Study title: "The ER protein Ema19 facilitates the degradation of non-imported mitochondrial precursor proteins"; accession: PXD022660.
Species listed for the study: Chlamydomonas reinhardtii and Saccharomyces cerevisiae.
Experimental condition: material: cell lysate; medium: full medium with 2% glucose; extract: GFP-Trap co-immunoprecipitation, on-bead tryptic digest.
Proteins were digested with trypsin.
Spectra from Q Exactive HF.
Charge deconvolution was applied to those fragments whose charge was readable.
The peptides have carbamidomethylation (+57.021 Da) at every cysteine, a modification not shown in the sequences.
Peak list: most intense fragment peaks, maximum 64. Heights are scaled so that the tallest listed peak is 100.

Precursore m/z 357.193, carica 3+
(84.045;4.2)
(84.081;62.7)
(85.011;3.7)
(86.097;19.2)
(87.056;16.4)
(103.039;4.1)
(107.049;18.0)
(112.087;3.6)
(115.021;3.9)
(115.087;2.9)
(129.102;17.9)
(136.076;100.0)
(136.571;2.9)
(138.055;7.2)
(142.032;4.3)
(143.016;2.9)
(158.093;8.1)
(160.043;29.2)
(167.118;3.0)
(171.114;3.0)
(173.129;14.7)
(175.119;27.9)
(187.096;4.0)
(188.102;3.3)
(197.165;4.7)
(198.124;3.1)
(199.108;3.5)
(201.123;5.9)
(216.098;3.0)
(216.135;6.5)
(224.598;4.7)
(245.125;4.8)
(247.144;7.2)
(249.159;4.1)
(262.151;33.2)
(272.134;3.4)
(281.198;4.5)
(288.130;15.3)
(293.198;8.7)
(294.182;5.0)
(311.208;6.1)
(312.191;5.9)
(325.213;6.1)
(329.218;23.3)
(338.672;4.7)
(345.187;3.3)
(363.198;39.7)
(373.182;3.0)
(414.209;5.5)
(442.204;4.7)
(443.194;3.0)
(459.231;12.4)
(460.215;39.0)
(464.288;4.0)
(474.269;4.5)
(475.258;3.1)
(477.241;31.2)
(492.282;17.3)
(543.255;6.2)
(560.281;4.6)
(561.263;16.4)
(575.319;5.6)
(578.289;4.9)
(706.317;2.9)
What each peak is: 175.119 (y1 +R), 262.151 (y2 +S), 363.198 (y3 +T), 477.241 (y4 +N), 578.289 (y5 +T), 216.135 (b2 +KS), 329.218 (b3 +L), 492.282 (b4 +Y), 158.093 (y1-NH3), 245.125 (y2-NH3), 345.187 (y3-H2O), 459.231 (y4-H2O), 460.215 (y4-NH3), 560.281 (y5-H2O), 561.263 (y5-NH3), 198.124 (b2-H2O), 199.108 (b2-NH3), 311.208 (b3-H2O), 312.191 (b3-NH3), 474.269 (b4-H2O), 475.258 (b4-NH3), 575.319 (b5-H2O), 464.288 (a4), 173.129 (int. SL-CO), 188.102 (int. TN-CO), 201.123 (int. SL), 216.098 (int. TN), 84.081 (immonium K-NH3), 86.097 (immonium L/I), 87.056 (immonium N), 112.087 (immonium R-NH3), 136.076 (immonium Y)
Assignment: KSLYTNTSR
ID confidence: firm
Modified residues: none
Elemental formula: C45H76N14O16
Explained intensity: 72%
Protein match: Large ribosomal subunit protein uL3 (RPL3, P14126)
Residues: 340-348
Neutral mass: 1068.557 Da
Order taken from the database: K1-S2